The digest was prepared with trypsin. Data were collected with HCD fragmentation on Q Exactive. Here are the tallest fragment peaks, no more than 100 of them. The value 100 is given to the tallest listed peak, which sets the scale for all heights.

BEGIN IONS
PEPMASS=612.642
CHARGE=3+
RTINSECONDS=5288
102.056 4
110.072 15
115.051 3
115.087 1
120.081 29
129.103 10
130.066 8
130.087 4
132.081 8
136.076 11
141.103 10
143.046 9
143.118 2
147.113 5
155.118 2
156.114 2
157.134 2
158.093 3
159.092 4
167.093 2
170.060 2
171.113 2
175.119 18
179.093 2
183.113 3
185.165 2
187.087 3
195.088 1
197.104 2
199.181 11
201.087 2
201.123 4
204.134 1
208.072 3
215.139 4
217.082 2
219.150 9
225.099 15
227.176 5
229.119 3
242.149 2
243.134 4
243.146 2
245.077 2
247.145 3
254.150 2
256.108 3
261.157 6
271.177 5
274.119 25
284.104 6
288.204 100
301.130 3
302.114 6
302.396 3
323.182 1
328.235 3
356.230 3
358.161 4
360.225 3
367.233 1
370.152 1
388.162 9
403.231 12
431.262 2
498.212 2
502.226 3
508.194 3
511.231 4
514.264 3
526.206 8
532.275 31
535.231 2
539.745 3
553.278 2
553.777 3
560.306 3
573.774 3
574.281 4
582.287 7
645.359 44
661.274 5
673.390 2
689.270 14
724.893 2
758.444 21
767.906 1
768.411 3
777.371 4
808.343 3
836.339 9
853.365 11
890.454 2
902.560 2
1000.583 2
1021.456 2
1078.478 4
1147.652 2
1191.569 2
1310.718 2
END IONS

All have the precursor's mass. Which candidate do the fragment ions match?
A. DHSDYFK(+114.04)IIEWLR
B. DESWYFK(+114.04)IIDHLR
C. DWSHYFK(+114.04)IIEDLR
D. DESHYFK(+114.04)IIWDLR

DWSHYFK(+114.04)IIEDLR, labeled C. How many b and y ions does each candidate match? 2 for A, 3 for B, 18 for C and 6 for D.

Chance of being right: 0.99
What each peak is:
  102.056 imm(E)
  110.072 imm(H)
  120.081 imm(F)
  136.076 imm(Y)
  158.093 y1-NH3
  159.092 imm(W)
  175.119 y1
  197.104 int SH-CO
  199.181 int II-CO
  201.123 int DL-CO
  215.139 int IE-CO
  217.082 int ED-CO
  225.099 int SH
  227.176 int II
  229.119 int DL
  243.134 int IE
  245.077 int ED
  271.177 y2-NH3
  274.119 a2
  284.104 b2-H2O
  288.204 y2
  301.130 int HY
  302.114 b2
  323.182 y5++
  328.235 int K(+114.04)I-CO
  356.230 int K(+114.04)I
  358.161 int IED
  370.152 int SHY-H2O
  388.162 int SHY
  403.231 y3
  498.212 a4
  508.194 b4-H2O
  514.264 y4-H2O
  526.206 b4
  532.275 y4
  535.231 int SHYF
  539.745 b7++
  553.278 int YFK(+114.04)
  645.359 y5
  661.274 a5
  689.270 b5
  758.444 y6
  767.906 y11++
  808.343 a6
  836.339 b6
  1000.583 y7
  1078.478 b7
  1147.652 y8
  1191.569 b8
  1310.718 y9